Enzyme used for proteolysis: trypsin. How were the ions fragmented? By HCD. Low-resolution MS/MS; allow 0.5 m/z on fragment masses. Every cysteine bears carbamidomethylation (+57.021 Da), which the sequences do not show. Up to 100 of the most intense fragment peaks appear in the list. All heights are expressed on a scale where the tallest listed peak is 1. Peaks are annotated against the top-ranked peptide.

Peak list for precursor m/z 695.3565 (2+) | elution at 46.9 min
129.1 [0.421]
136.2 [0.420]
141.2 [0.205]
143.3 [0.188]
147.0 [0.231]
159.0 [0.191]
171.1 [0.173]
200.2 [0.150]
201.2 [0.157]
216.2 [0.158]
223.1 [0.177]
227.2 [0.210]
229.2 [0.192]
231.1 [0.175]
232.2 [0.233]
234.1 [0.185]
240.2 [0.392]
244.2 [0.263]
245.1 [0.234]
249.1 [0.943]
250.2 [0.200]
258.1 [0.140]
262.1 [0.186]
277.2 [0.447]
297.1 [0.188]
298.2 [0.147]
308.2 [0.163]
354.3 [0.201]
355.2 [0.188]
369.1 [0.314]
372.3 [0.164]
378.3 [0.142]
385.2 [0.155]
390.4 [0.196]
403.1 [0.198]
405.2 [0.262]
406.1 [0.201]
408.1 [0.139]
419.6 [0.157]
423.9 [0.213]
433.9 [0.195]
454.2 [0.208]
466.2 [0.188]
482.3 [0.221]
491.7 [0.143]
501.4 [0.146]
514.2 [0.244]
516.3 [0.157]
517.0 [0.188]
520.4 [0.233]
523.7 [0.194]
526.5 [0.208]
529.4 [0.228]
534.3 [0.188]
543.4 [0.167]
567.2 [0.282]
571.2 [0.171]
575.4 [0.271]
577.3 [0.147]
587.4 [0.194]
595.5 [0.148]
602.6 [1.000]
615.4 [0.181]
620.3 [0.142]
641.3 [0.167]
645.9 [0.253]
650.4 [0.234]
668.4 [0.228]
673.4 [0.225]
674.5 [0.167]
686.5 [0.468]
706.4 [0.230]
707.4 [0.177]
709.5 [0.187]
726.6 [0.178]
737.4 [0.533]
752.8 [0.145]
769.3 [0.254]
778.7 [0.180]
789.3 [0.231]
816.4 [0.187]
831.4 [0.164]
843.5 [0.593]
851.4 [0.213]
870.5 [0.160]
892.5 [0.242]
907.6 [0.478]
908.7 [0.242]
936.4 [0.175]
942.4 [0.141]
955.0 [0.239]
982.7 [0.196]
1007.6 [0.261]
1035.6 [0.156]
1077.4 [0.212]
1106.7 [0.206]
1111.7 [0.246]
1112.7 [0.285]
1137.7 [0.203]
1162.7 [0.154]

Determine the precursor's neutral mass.
1388.698 Da; that is (m/z − 1.00728) times 2.

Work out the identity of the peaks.
147.0 y1
262.1 y2
390.4 y3
650.4 y5
737.4 y6
369.1 y6^2
907.6 y8
1035.6 y9
1106.7 y10
602.6 y11^2
129.1 y1-H2O
372.3 y3-H2O
466.2 b5-NH3
1111.7 b11-NH3
686.5 precursor-H2O^2
908.7 y8+i

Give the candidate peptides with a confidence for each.
VSPAQGISLM[Oxidation]QDK - 99%

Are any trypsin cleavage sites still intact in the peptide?
Zero.